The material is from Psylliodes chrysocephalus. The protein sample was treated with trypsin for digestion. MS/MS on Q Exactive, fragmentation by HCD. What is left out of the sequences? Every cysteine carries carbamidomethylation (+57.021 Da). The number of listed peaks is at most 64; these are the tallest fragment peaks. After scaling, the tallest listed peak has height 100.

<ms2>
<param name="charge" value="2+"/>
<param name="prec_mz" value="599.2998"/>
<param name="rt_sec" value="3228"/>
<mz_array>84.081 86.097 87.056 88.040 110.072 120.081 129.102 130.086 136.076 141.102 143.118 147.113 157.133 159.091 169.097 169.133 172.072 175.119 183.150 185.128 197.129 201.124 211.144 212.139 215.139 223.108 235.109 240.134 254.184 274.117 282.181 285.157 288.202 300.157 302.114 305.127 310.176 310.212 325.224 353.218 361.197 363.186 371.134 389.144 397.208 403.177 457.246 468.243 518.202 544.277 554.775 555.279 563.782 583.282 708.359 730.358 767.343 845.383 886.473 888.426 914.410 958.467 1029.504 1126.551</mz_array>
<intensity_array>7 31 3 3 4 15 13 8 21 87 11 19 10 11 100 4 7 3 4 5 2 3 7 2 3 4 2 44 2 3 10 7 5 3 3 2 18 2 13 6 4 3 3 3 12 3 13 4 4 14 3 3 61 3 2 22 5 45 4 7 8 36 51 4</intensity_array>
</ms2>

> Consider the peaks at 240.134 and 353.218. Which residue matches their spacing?
The separation is 113.084, consistent with leucine or isoleucine (L/I) at residue mass 113.084.

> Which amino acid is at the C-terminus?
Lysine, K.

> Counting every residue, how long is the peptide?
The peptide has 10 residues.

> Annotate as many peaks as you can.
84.081: immonium K-NH3, 86.097: immonium L/I, 88.040: immonium D, 120.081: immonium F, 129.102: y(1)-H2O, 130.086: y(1)-NH3, 136.076: immonium Y, 141.102: a(2), 147.113: y(1), 157.133: internal AI-CO, 159.091: immonium W, 169.097: b(2), 185.128: internal AI, 212.139: a(3), 235.109: internal SF, 240.134: b(3), 274.117: internal WS, 282.181: internal PAI, 300.157: internal AID, 302.114: internal DW, 310.176: y(2), 325.224: a(4), 353.218: b(4), 371.134: internal DWS-H2O, 389.144: internal DWS, 397.208: internal PAID, 457.246: y(3), 468.243: b(5), 544.277: y(4), 554.775: y(9)-H2O^2, 555.279: y(9)-H2O^2 13C, 563.782: y(9)^2, 730.358: y(5), 845.383: y(6), 888.426: b(8), 958.467: y(7), 1029.504: y(8), 1126.551: y(9)

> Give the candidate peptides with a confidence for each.
APAIDWSFYK (confidence 99%)

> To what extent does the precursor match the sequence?
The calculated m/z equals 599.3006; accordingly, the error equals -1.3 ppm.